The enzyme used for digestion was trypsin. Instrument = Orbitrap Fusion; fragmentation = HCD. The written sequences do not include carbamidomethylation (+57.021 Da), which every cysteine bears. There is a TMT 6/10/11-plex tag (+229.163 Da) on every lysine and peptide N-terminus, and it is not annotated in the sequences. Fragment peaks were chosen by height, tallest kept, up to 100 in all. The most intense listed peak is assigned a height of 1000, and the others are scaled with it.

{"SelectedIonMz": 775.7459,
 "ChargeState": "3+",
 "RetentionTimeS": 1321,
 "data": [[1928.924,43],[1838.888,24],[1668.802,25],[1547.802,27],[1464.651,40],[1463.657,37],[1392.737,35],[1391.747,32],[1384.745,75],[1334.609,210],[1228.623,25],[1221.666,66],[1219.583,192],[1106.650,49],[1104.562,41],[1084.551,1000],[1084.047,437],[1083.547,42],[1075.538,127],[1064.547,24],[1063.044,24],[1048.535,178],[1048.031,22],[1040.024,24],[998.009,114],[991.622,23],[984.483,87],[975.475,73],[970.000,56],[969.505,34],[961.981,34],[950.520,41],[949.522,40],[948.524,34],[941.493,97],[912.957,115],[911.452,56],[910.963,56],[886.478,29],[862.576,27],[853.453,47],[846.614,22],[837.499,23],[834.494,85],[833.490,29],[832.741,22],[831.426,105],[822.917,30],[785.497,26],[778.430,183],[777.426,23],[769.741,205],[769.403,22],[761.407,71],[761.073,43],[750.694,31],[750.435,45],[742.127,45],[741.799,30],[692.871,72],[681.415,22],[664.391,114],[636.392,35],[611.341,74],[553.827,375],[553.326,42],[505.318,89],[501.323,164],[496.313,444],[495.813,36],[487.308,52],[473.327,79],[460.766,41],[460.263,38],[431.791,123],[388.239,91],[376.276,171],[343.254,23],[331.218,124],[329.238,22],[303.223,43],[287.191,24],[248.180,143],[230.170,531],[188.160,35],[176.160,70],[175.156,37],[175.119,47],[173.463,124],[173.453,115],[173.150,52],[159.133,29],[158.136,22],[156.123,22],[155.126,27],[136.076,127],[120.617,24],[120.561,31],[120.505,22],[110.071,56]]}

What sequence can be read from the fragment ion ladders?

At charge 3+, a precursor m/z of 775.7459 gives a neutral mass of 2324.216 Da.

Start at 19.018 (water plus a proton) and follow the y series from the C-terminus:
y1 376.276: +357.258 = K(+229.16)
y2 505.318: +129.042 = E
y3 862.576: +357.258 = K(+229.16)
y4 991.622: +129.046 = E
y5 1106.650: +115.028 = D
y6 1221.666: +115.016 = D
y7 1384.745: +163.079 = Y
y8 1547.802: +163.057 = Y
MH+ - last y ion: 777.42 = an unread stretch

b series (read from the N-terminus; start 1.007, a proton):
b1 331.218: +330.211 = T with the terminal +229.16
b2 388.239: +57.021 = G
b3 501.323: +113.084 = L/I
b4 664.391: +163.068 = Y
b5 778.430: +114.039 = N
b6 941.493: +163.063 = Y
b7 1104.562: +163.069 = Y
b8 1219.583: +115.021 = D
b9 1334.609: +115.026 = D
b10 1463.657: +129.048 = E
From the last b ion up to MH+ less water: 843.56 = an unread stretch

The peptide in the match is TGLYNYYDDEKEK, at 2324.214 Da by calculation. Telling L from I takes more than these masses.

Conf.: almost certain, 99%
Explained peaks: 230.170 intact tag; 496.313 y4(2+); 553.827 y5(2+); 1334.609 b9; 769.741 precursor-18(3+); 1219.583 b8; 778.430 b5; 376.276 y1; 501.323 b3; 136.076 imm(Y); 331.218 b1; 431.791 y3(2+); 912.957 y10(2+); 998.009 y12(2+); 664.391 b4; 831.426 y9(2+); 941.493 b6; 388.239 b2; 505.318 y2; 473.327 a3; 1384.745 y7; 611.341 y6(2+); 975.475 b12(2+); 692.871 y7(2+); 761.407 b5-17; 1221.666 y6; 970.000 y11(2+)+i; 910.963 b11(2+); 487.308 y2-18; 1106.650 y5; 750.435 a5; 303.223 a1; 1104.562 b7; 1464.651 b10+i; 1463.657 b10; 636.392 a4; 969.505 y11(2+); 822.917 y9-17(2+); 1547.802 y8; 862.576 y3; 991.622 y4